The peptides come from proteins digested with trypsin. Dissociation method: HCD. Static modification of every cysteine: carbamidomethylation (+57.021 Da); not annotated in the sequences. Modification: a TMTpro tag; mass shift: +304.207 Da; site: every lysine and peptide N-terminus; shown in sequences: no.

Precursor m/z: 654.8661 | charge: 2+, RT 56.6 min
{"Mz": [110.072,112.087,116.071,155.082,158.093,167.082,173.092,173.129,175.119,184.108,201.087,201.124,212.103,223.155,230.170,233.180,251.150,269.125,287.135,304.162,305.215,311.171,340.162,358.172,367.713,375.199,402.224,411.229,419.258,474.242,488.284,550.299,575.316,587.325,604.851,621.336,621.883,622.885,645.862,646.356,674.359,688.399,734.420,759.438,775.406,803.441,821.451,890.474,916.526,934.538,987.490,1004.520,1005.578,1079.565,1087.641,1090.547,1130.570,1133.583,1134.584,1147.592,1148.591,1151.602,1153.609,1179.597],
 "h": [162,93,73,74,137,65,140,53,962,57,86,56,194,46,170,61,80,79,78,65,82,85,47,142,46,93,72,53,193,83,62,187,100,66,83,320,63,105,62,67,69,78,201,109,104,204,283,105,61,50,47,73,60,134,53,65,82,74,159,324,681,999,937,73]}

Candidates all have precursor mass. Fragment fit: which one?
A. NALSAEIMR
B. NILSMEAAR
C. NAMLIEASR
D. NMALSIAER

NMALSIAER, choice D. Matched b and y ions by option: 3 for A, 3 for B, 7 for C and 15 for D.

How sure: almost certain
Assigned peaks:
175.119  y1
304.162  y2
375.199  y3
488.284  y4
575.316  y5
688.399  y6
759.438  y7
890.474  y8
419.258  b1
550.299  b2
621.336  b3
734.420  b4
821.451  b5
934.538  b6
1005.578  b7
158.093  y1-NH3
287.135  y2-NH3
358.172  y3-NH3
803.441  b5-H2O
916.526  b6-H2O
645.862  precursor-H2O^2+
646.356  precursor-NH3^2+
112.087  R-NH3 immonium
305.215  cleaved tag